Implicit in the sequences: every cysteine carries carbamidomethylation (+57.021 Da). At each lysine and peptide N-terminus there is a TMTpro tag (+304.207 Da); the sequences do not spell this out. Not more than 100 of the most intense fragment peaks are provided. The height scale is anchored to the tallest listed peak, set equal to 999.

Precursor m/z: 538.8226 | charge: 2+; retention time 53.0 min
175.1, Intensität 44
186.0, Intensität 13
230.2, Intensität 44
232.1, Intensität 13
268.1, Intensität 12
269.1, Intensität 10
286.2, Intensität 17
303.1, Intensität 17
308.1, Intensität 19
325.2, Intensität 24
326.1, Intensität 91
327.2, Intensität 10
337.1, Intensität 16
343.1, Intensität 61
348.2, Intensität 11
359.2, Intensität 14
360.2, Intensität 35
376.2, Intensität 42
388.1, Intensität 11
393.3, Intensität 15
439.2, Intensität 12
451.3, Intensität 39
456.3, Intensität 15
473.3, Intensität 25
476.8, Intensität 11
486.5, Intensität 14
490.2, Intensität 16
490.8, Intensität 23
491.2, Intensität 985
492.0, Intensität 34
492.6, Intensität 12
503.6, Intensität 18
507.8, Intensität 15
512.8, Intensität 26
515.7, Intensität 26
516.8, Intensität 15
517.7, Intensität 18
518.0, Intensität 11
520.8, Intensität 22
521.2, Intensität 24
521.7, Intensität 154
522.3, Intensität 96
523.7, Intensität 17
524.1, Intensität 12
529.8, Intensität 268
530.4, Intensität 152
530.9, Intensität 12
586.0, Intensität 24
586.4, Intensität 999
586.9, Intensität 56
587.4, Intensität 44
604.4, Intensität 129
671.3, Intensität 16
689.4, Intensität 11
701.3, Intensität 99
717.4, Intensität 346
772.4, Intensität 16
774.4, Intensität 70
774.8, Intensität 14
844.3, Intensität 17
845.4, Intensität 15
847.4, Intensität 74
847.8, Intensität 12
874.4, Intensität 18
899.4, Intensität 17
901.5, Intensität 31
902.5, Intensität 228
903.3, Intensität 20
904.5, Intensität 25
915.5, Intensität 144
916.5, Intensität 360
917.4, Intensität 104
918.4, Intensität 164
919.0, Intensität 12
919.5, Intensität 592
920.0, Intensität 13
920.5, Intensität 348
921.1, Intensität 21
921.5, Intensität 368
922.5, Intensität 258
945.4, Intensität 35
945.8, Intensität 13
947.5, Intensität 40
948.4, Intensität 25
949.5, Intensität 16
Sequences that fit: {"ADLIGQR": 0.99}
Elemental formula: C40[13C]7H82N12[15N]2O14
Theoretical neutral mass: 1075.6310 Da
Precursor mass error: -0.4 ppm
Backbone bonds with an ion: 6 of 6
Protein: Inosine-5'-monophosphate dehydrogenase (KY5_4859, A0A291QED8)
Protein positions: 133-139
Protein's organism: Streptomyces formicae
Peak identities: 175.1 is y1, 343.1 is y3-17, 360.2 is y3, 376.2 is b1, 491.2 is b2, 529.8 is prec-18^2+, 586.4 is y5, 604.4 is b3, 701.3 is y6, 717.4 is b4, 774.4 is b5, 902.5 is b6, 903.3 is b6 13C

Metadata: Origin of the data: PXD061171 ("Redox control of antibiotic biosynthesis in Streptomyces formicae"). The origin of the sample is Streptomyces formicae. The sample: material: whole-cell biomass; medium: SFM agar; time: 5 days growth. The protease here was trypsin. Precursors were fragmented using CID; instrument: Orbitrap Eclipse. Fragment tolerance: 0.5 m/z.